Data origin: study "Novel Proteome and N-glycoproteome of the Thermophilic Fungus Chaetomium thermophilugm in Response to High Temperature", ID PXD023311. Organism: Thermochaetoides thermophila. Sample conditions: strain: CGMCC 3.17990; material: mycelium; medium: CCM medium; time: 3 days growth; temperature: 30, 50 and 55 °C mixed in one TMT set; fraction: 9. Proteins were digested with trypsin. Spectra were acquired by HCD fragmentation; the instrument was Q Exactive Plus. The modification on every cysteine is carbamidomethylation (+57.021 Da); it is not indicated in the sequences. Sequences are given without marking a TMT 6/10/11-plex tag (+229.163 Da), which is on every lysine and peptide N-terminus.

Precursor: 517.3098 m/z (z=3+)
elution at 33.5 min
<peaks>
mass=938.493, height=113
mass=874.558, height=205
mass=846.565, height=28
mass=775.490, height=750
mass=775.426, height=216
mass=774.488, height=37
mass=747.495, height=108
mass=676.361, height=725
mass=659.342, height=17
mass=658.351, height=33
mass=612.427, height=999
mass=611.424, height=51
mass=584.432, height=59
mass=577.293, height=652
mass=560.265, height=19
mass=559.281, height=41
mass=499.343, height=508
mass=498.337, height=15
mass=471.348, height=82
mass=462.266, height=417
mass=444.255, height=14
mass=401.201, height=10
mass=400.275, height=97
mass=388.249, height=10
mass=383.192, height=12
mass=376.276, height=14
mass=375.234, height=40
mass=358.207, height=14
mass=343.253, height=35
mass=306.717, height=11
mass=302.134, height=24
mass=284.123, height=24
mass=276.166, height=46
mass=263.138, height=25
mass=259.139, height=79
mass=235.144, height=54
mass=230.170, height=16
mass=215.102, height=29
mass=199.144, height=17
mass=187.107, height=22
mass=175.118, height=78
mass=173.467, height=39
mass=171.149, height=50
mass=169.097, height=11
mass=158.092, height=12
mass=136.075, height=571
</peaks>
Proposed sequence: LGVLYVVDSVTR
Conf.: near certain
Elemental formula: C68[13C]4H121N16[15N]O20
Theoretical neutral mass: 1548.9078 Da
Precursor error: -0.2 ppm
Bond coverage: 11 of 11
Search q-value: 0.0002
Source protein: RNA binding protein (CTHT_0008540, G0S030)
Location: 63-74
Measured neutral mass: 1548.908 Da
Residues the ladder does not order: none
Identified fragments:
136.075 Imm-Y
158.092 y1-NH3
169.097 int SV-H2O
171.149 int VV-CO
175.118 y1
187.107 int SV
199.144 int VV
215.102 int VD
230.170 whole tag
235.144 int YV-CO
259.139 y2-NH3
263.138 int YV
276.166 y2
284.123 int VDS-H2O
302.134 int VDS
343.253 b1
358.207 y3-NH3
375.234 y3
400.275 b2
401.201 int VVDS
444.255 y4-H2O
462.266 y4
471.348 a3
499.343 b3
559.281 y5-H2O
560.265 y5-NH3
577.293 y5
584.432 a4
612.427 b4
658.351 y6-H2O
676.361 y6
747.495 a5
775.426 y7
775.490 b5
846.565 a6
874.558 b6
938.493 y8